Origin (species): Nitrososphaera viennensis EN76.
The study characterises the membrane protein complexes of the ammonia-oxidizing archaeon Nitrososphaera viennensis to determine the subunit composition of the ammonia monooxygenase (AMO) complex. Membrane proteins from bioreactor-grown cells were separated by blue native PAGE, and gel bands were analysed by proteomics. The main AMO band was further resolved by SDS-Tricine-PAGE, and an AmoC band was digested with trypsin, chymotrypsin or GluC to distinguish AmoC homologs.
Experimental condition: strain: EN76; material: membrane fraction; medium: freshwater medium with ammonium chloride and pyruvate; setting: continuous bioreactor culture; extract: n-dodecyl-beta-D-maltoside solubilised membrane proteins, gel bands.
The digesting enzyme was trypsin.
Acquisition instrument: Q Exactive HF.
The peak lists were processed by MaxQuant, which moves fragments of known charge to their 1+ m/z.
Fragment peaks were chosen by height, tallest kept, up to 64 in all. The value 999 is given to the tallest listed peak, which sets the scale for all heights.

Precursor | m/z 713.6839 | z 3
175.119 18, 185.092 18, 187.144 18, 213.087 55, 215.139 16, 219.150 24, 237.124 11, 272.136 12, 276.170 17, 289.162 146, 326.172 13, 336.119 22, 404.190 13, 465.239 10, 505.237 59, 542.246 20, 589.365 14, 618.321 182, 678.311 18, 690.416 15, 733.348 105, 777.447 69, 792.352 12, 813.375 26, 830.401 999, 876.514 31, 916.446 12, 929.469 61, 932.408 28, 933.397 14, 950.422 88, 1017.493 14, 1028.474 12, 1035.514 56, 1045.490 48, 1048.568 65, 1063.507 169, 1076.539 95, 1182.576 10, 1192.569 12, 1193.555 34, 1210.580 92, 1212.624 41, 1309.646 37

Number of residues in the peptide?
Its length is 19 residues.

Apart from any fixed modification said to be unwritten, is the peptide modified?
No, nothing to report.

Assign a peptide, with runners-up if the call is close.
FKETGDNTGIFVPDITDNR
ID confidence: confident

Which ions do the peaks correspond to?
m/z 175.119: y1
m/z 185.092: internal-PD-CO
m/z 187.144: internal-IT-CO
m/z 213.087: internal-PD
m/z 215.139: internal-IT
m/z 272.136: y2-NH3
m/z 276.170: b2
m/z 289.162: y2
m/z 326.172: internal-PDI
m/z 404.190: y3
m/z 465.239: y8(2+)
m/z 505.237: y4
m/z 542.246: internal-PDITD
m/z 618.321: y5
m/z 678.311: b6
m/z 733.348: y6
m/z 792.352: b7
m/z 813.375: y7-NH3
m/z 830.401: y7
m/z 929.469: y8
m/z 932.408: b9-H2O
m/z 933.397: b9-NH3
m/z 950.422: b9
m/z 1035.514: a10
m/z 1045.490: b10-H2O
m/z 1063.507: b10
m/z 1076.539: y9
m/z 1182.576: a11
m/z 1192.569: b11-H2O
m/z 1193.555: b11-NH3
m/z 1210.580: b11
m/z 1309.646: b12

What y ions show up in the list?
y1, y2, y3, y4, y5, y6, y7, y8 and y9.

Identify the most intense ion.
What appears at m/z 830.401 is y7, namely the last 7 residues (PDITDNR), charge 1+.